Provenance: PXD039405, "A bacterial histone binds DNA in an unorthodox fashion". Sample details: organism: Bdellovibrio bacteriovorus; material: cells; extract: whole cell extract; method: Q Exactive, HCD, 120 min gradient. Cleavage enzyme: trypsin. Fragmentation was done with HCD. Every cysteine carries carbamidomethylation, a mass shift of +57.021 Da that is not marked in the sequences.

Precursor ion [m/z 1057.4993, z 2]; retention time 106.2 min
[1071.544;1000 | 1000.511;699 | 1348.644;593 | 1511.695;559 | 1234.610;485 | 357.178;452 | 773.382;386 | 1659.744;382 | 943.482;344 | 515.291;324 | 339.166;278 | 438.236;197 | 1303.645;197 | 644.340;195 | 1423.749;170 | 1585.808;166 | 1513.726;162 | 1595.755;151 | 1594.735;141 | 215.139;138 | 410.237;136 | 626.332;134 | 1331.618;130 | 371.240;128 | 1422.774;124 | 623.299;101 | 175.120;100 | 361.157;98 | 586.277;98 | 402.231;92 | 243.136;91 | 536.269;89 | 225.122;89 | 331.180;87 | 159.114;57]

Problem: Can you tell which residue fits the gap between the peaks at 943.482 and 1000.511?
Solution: Peak-to-peak difference 57.029; matches glycine (G), residue mass 57.021.

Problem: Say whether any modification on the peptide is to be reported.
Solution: Yes (oxidation on M5).

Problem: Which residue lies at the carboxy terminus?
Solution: R = arginine.

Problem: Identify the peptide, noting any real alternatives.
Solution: ELNVM[Oxidation]YNYAGGIEEGSPVR - 0.99

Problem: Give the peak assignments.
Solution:
175.120	y1
371.240	y3
515.291	y5
644.340	y6
773.382	y7
943.482	y9
1000.511	y10
1071.544	y11
536.269	y11 2+
1234.610	y12
1348.644	y13
1511.695	y14
243.136	b2
357.178	b3
626.332	y6-H2O
1331.618	y13-NH3
225.122	b2-H2O
339.166	b3-H2O
438.236	b4-H2O
215.139	a2
361.157	internal NVM[Oxidation]

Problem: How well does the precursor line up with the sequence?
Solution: The theoretical m/z is 1057.4966, which gives an error of +2.6 ppm.

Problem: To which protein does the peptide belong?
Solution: Organic solvent ABC transporter substrate-binding protein (AZI86_06135, A0A150WQ51, Bdellovibrio bacteriovorus), residues 36 to 54 (not unique: other genes encoding it, 3).

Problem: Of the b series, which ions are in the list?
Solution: b2 and b3.